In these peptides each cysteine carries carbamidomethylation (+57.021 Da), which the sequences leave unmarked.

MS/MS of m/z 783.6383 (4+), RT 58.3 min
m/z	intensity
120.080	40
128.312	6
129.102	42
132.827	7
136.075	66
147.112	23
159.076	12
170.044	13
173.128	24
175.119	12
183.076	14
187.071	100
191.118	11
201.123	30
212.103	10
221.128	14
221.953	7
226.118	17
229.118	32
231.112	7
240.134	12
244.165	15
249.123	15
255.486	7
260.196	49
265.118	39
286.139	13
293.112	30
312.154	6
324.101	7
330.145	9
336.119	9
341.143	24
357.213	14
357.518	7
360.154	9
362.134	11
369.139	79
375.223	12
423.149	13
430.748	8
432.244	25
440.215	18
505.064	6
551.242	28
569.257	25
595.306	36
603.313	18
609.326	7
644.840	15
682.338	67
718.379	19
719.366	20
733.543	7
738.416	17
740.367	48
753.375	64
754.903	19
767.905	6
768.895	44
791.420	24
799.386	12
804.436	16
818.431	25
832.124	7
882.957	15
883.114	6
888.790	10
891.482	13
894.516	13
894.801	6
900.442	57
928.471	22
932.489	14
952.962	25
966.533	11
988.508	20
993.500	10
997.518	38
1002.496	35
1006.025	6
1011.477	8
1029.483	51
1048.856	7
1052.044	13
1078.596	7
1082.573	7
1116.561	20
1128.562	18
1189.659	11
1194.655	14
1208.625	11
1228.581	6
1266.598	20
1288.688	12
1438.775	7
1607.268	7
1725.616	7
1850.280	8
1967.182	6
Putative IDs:
* [Gln->pyro-Glu]-QAGEVTFADAHRPKLNEGVVEFASYGDLK (confidence 99%)
Chemical formula: C140H211N37O45
Monoisotopic mass: 3130.5360 Da
Error: -3.8 ppm
Explained intensity: 57%
Source protein: Serine/arginine-rich splicing factor 5 (SRSF5, Q13243)
Location: 130-158
Species: Homo sapiens
Measured neutral mass: 3130.524 Da
Residues the ladder does not order: Q1-A2, G3-E4, A8-G18
Peak assignments: 147.112 y1 +K | 260.196 y2 +L | 375.223 y3 +D | 432.244 y4 +G | 595.306 y5 +Y | 682.338 y6 +S | 753.375 y7 +A | 900.442 y8 +F | 1029.483 y9 +E | 1128.562 y10 +V | 1208.625 y22++ | 888.790 y24+++ +TF | 183.076 b2 +[Gln->pyro-Glu]-QA | 369.139 b4 +GE | 569.257 b6 +VT | 952.962 b18++ | 1002.496 b19++ +V | 1116.561 b21++ +VE | 129.102 y1-H2O | 357.213 y3-H2O | 1011.477 y9-H2O | 551.242 b6-H2O | 993.500 b19-H2O++ | 212.103 a3 | 341.143 a4 | 159.076 internal AS | 173.128 internal VT-CO | 187.071 internal GE | 201.123 internal VT | 221.128 internal TF-CO | 229.118 internal EV | 231.112 internal TF-H2O | 249.123 internal TF | 286.139 internal GEV | 336.119 internal YGD | 423.149 internal SYGD | 120.080 F immonium | 136.075 Y immonium

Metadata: Sample: Homo sapiens. Conditions of this sample: clinical group: histologically normal; time: fetal; material: ovary; extract: basic reversed-phase peptide fractionation; method: basic reversed-phase fractionation, LTQ Orbitrap Elite; fraction: 24. The protein sample was treated with trypsin for digestion. The data were collected using HCD fragmentation.